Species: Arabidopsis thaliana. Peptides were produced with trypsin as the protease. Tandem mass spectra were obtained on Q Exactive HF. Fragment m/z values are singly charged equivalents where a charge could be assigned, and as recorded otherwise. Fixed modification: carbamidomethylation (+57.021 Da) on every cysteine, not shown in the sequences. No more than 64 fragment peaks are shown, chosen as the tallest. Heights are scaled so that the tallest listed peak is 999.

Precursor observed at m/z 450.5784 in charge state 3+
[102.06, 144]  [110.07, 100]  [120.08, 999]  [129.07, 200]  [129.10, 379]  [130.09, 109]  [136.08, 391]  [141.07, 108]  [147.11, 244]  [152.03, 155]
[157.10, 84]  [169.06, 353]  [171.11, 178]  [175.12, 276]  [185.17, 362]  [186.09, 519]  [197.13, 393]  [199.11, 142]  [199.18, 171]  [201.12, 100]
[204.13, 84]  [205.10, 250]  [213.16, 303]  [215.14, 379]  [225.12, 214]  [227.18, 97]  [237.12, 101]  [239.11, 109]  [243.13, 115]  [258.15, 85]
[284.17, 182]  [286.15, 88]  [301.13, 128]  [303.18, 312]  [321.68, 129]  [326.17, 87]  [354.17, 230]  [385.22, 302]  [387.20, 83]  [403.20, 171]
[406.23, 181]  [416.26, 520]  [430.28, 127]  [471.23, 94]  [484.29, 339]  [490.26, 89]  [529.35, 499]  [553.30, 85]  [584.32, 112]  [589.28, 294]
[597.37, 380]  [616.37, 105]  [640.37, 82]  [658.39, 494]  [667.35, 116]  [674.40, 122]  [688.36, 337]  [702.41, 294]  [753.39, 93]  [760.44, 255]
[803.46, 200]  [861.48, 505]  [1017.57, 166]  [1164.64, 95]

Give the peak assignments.
y1 +K (147.11), y2 +H (284.17), y3 +T (385.22), y4 +V (484.29), y5 +L (597.37), y6 +Y (760.44), y7 +T (861.48), y9 +GV (1017.57), y10 +F (1164.64), b2 +GQ (186.09), y1-18 (129.10), y1-17 (130.09), b2-17 (169.06), b5-18 (471.23), internal GVT (258.15), Imm-H (110.07), Imm-F (120.08), Imm-Y (136.08)

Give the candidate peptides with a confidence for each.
{"GQFGVTYLVTHK": "99%"}

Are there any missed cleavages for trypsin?
The peptide contains none.

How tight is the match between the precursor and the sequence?
A theoretical m/z of 450.5786 puts the error at -0.4 ppm.

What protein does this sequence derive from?
Calcium-dependent protein kinase 3 (CPK3, Q42479), residues 87 to 98; it is shared, with other genes numbering 1.